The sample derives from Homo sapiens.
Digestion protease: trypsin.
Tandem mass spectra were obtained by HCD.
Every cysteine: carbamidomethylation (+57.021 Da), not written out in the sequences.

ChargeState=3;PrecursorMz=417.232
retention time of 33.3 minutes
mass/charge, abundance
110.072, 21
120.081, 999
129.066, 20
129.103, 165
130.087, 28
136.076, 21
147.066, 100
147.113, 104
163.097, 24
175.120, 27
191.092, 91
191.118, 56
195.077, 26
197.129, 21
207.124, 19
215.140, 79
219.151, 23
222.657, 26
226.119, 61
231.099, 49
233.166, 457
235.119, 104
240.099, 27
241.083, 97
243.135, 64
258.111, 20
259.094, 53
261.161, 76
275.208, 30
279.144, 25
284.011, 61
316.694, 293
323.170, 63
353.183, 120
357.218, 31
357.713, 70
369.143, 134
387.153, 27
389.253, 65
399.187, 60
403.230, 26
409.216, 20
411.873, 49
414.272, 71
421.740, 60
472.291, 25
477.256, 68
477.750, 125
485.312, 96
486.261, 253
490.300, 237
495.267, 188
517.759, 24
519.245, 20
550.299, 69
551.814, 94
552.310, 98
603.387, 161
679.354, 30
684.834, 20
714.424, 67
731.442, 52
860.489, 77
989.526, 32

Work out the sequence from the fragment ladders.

The precursor sits at m/z 417.232 with charge 3+, so the neutral mass is 1248.674 Da.

y ladder, read from the C-terminal end, beginning with water plus a proton (19.018):
y1 147.113: +128.095 = K
y2 275.208: +128.095 = K
y3 389.253: +114.045 = N
y4 490.300: +101.047 = T
y5 603.387: +113.087 = L/I
y6 731.442: +128.055 = Q
y7 860.489: +129.047 = E
y8 989.526: +129.037 = E
The whole peptide (MH+) lies 260.16 above the last y ion, matching a gap that fits F + L/I (order open)

The b series is read from the N-terminus and starts from a proton (1.007):
b2 261.161: +260.154 = a gap that fits F + L/I (order open)
b4 519.245: +258.084 = a mass that would fit E + E

Partial sequence: <260.154>EEQLTNKK. L is written for L/I.

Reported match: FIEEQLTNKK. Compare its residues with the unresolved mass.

Gap 260.154 -> FI (260.152)
Calculated mass 1248.671 Da; observed 1248.674 Da.

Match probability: 99%
Peak annotations: y1 at 147.113, y2 at 275.208, y3 at 389.253, y4 at 490.300, y5 at 603.387, y6 at 731.442, y7 at 860.489, y8 at 989.526, y8(2+) at 495.267, y9(2+) at 551.814, b2 at 261.161, b4 at 519.245, y1-18 at 129.103, y1-17 at 130.087, y4-18 at 472.291, y6-17 at 714.424, y6-18(2+) at 357.218, y6-17(2+) at 357.713, y7-18(2+) at 421.740, y8-18(2+) at 486.261, a2 at 233.166, internal-LT-18 at 197.129, internal-LT at 215.140, internal-EE-28 at 231.099, internal-EQ-18 at 240.099, internal-EE-18 at 241.083, internal-IE at 243.135, internal-EQ at 258.111, internal-EE at 259.094, internal-EEQ-18 at 369.143, internal-EEQ at 387.153, immonium F at 120.081